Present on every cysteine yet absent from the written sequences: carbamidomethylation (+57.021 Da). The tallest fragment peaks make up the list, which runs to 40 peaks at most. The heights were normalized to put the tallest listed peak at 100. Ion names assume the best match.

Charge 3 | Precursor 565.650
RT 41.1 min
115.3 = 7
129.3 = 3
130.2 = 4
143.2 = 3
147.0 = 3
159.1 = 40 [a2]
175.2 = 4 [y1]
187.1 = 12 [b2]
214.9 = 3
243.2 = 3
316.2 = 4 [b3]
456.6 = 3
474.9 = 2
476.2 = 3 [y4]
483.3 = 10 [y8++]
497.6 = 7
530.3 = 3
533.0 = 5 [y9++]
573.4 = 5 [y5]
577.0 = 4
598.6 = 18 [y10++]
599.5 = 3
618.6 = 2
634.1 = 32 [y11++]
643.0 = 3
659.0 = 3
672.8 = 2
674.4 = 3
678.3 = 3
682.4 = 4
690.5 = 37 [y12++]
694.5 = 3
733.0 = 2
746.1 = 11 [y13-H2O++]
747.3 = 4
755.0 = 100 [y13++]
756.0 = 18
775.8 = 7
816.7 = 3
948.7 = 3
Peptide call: SVELAMVHRVPTTVR
Certainty: 99%
Lower-ranked matches: none
Molecular formula: C73H127N23O21S
Monoisotopic mass: 1693.9298 Da
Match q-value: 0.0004
Measured neutral mass: 1693.928 Da

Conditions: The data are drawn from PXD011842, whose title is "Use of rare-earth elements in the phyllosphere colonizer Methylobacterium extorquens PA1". Derived from Methylorubrum extorquens PA1. Sample details: strain: PA1; material: bacterial cells. Protein cleavage by trypsin. Acquisition: HCD on Orbitrap Fusion. Expect fragment mass errors of up to 0.5 m/z.